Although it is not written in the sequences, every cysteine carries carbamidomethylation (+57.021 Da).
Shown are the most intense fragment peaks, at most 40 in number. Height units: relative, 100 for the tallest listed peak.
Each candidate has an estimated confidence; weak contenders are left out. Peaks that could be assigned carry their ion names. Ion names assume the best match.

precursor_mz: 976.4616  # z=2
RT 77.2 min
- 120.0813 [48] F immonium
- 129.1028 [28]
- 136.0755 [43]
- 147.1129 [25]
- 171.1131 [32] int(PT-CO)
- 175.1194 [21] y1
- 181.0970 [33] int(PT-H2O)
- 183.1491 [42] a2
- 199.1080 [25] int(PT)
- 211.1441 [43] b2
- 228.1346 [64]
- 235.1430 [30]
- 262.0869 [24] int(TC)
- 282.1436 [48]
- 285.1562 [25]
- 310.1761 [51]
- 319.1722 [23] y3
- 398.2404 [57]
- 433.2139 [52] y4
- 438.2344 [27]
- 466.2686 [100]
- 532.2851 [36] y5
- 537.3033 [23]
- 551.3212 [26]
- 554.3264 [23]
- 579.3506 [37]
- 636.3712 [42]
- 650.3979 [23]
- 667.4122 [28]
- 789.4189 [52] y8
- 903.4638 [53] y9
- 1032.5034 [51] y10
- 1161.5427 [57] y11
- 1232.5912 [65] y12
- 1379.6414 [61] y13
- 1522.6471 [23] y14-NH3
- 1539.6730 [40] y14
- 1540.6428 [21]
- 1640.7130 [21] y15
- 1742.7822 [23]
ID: LPTTCFAEENGSIVNSGR, 0.99
Mods: only the fixed ones; Formula: C81H130N24O30S; Mass error: -1.0 ppm; Species: Proteus mirabilis; Measured neutral mass: 1950.909 Da; Stretches of unproven order: L1-P2, G11-I13, S16-G17

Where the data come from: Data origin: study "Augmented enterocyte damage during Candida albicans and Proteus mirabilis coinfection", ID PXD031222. The study's record names Candida albicans and Proteus mirabilis HI4320. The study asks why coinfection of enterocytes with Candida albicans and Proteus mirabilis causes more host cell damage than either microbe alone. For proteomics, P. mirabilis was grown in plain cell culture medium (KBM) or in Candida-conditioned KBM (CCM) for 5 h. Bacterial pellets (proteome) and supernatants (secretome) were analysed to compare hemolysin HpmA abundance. Conditions of this sample: strain: HI4320; medium: KBM cell culture medium; treatment: none (unconditioned medium); time: 5 h. Proteins were cut into peptides with trypsin. Run on Q Exactive HF.